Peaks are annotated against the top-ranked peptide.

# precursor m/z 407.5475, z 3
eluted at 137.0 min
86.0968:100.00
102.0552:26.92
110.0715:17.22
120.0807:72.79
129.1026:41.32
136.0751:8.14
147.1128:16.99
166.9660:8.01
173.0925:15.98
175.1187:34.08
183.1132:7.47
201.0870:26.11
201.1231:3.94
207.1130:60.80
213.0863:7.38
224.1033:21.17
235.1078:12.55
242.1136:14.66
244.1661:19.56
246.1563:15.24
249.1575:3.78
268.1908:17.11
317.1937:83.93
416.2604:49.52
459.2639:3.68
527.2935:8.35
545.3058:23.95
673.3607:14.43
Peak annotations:
175.12  y1+
246.16  y2+
317.19  y3+
416.26  y4+
545.31  y5+
673.36  y7+
235.11  b2+
527.29  y5-H2O+
207.11  a2+
173.09  internal AE-CO
201.09  internal AE
86.10  imm. L/I
102.06  imm. E
120.08  imm. F
First choice: SFAELGAEVAAR
Certainty: almost certain
Close rivals: none close
Formula: C53H85N15O18
Error: +0.8 ppm
Intensity explained: 74%
Bonds covered: 7 of 11
Taxon: Pseudomonas putida
Precursor neutral mass: 1219.621 Da
Order not fixed by the main ion series: S1-F2, A3-L5, G6-A7

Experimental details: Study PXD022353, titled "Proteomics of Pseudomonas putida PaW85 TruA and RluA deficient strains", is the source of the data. The sample was taken from Pseudomonas putida KT2440. The sample: strain: PaW85 (KT2440 isogenic); material: whole cells; genotype: truA deletion; medium: M9 glucose + casamino acids; time: mid-log phase. The protease here was trypsin. The measurements were made on LTQ Orbitrap XL.